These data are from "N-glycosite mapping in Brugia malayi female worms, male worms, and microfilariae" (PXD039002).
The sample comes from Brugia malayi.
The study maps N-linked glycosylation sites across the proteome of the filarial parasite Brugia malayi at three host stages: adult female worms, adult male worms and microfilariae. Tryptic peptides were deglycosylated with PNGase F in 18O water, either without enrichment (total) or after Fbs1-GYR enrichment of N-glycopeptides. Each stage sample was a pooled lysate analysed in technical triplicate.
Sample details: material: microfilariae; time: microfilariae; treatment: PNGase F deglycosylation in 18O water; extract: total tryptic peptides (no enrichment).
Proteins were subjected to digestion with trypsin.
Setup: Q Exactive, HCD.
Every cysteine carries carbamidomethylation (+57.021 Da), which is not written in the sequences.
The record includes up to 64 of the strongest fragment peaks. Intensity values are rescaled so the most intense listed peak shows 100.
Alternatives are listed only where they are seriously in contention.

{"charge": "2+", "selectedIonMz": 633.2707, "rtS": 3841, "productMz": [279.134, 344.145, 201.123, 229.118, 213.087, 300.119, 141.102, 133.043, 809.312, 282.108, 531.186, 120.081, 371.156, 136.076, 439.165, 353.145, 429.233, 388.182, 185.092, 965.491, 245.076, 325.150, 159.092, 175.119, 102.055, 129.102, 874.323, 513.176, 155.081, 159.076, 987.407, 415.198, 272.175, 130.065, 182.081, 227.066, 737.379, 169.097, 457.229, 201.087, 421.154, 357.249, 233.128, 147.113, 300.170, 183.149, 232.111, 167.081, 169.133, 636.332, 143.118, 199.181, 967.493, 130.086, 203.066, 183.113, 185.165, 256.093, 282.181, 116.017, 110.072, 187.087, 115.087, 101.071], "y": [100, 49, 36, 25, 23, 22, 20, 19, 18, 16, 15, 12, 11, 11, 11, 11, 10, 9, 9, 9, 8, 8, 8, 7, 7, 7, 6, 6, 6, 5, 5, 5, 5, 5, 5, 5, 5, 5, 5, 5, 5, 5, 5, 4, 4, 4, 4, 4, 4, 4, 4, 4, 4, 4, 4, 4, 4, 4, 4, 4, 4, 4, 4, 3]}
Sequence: VEDIPDSACPY
Probability: 0.99
Calculated mass: 1264.5282 Da
Mass error: -1.0 ppm
Explained intensity: 65%
Cleavages seen: 6 of 10
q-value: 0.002
Species: Brugia malayi
Order taken from the database: V1-E2, P5-A8
Fragment annotation:
102.055: imm(E)
133.043: imm(C(cam))
136.076: imm(Y)
159.076: int(SA)
182.081: y1
185.092: int(PD-CO)
201.123: a2
203.066: int(DS)
213.087: int(PD)
227.066: int(ED-H2O)
229.118: b2
245.076: int(ED)
279.134: y2
282.108: int(PDS-H2O)
300.119: int(PDS)
344.145: b3
371.156: int(PDSA)
421.154: y3-H2O
429.233: a4
439.165: y3
457.229: b4
531.186: int(PDSAC)
809.312: y7
987.407: b9
Probable co-eluting peptide: LWDLTTGTTTR/2 at m/z 632.83, with y1 175.119, b2 300.170, b3 415.198, y6 636.332, y7 737.379, y9 965.491